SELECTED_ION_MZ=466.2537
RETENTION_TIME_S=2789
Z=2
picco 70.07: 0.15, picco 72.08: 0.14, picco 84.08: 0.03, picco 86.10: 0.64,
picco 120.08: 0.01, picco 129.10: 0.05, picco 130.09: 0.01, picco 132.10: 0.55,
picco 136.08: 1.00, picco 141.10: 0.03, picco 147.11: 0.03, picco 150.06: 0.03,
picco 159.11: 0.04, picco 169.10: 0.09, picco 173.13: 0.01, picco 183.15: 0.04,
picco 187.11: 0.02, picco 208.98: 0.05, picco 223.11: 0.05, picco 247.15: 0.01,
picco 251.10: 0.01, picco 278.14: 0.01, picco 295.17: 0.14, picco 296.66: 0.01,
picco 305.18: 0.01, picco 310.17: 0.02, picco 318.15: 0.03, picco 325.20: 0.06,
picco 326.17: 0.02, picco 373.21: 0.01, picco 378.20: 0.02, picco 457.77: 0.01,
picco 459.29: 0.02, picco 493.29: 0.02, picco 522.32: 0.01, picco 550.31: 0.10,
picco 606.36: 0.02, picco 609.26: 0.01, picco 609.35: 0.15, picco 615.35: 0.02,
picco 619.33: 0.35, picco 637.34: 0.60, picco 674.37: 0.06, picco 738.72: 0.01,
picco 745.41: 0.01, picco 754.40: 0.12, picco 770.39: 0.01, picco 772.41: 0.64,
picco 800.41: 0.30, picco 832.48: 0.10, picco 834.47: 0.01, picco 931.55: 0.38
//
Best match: APRPAGSYL
How sure: 0.99
Modifications: none | Elemental formula: C42H66N12O12 | Precursor error: +0.6 ppm | Bond coverage: 6 of 8 | Protein: MHC class II transactivator (CIITA, P33076) | Residues: 5-13 | Taxon: Homo sapiens | Neutral mass: 930.493 Da | Order not shown by the fragments: A1-P2, P4-A5
Annotation: 132.10 y1 | 295.17 y2 | 169.10 b2 | 325.20 b3 | 493.29 b5 | 247.15 b5(2+) | 550.31 b6 | 637.34 b7 | 800.41 b8 | 373.21 y7-H2O(2+) | 619.33 b7-H2O | 310.17 b7-H2O(2+) | 141.10 a2 | 522.32 a6 | 609.35 a7 | 772.41 a8 | 223.11 int. SY-CO | 251.10 int. SY | 70.07 immonium P | 86.10 immonium L/I | 136.08 immonium Y

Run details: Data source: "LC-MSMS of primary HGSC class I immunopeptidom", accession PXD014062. The sample was sourced from Homo sapiens. The sample: material: ovarian tumor tissue; clinical group: high-grade serous ovarian carcinoma; extract: MHC class I immunoprecipitated peptides (W6/32). Protease: none. Note that the instrument was Q Exactive HF.